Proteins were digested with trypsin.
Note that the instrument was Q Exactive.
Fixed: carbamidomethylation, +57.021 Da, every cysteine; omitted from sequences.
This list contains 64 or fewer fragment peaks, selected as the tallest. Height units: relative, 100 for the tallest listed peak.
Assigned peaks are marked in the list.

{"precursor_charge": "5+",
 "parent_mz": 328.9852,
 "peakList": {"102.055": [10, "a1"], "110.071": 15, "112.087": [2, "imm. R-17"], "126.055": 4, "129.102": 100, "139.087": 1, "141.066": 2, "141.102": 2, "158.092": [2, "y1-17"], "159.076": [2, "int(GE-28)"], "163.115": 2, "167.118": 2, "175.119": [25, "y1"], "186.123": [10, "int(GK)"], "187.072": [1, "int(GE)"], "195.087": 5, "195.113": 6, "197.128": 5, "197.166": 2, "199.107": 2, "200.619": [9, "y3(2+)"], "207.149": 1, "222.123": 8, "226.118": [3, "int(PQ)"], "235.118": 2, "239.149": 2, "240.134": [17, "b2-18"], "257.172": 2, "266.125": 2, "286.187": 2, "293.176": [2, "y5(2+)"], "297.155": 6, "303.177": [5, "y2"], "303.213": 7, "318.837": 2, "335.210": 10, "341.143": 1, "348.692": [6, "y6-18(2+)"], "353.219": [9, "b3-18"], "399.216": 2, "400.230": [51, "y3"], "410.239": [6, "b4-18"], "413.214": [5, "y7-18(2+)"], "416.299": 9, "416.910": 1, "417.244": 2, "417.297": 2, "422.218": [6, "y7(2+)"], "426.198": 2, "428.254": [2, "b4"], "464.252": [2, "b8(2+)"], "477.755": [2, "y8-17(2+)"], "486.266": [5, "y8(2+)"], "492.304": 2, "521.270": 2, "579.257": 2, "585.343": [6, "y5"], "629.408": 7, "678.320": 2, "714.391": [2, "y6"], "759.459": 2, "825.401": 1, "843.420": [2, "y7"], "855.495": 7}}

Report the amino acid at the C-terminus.
It is arginine (R).

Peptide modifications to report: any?
No modification to report.

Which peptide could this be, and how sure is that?
EKLGEIKEEGKPQR [99%]

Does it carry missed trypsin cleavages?
2 skipped, after K2 and K7.

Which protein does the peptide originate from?
60S ribosomal protein L4-A (NCU03757, Q1K7B7), residues 337 to 350.